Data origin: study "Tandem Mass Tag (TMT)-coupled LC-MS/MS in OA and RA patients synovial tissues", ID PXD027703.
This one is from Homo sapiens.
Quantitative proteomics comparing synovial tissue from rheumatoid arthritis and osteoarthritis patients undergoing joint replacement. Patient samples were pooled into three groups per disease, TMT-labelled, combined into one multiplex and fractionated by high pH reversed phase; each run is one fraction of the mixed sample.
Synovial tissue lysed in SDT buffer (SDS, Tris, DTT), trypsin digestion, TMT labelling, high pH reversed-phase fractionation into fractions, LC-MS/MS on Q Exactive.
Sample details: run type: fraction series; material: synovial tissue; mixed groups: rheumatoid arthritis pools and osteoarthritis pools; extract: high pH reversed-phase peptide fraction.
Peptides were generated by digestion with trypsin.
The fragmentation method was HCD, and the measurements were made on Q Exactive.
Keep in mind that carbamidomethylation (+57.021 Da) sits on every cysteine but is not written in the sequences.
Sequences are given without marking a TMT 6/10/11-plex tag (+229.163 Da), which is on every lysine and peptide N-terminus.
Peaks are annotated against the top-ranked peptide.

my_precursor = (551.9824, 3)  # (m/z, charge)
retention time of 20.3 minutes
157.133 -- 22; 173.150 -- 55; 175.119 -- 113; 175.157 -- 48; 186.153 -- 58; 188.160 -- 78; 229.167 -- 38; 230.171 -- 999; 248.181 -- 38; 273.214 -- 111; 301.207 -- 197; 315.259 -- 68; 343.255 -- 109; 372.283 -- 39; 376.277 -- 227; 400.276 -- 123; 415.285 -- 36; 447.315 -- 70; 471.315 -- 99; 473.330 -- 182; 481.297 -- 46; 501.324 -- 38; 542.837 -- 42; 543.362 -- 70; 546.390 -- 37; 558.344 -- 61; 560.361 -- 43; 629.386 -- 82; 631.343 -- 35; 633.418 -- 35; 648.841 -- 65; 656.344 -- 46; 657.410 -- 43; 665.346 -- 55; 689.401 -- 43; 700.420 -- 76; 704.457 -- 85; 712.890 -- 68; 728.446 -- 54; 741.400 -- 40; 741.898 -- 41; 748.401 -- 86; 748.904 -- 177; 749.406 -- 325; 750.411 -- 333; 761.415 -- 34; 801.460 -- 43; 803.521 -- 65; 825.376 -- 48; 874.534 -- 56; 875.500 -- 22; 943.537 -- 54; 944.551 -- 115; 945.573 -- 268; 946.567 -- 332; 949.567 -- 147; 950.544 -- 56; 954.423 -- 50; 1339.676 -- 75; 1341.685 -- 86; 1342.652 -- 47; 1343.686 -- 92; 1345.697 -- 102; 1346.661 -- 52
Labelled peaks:
- intact tag, 230.171
- y1, 376.277
- b1, 343.255
- a1, 315.259
- y3, 665.346
- y5, 954.423
- y4, 825.376
- y6^2+, 656.344
- b3^2+, 415.285
What it could be: {"IKECCEK": "45%", "LKECCEK": "45%"}
The sequence fits with Ile and with Leu.
Neutral mass: 1652.925 Da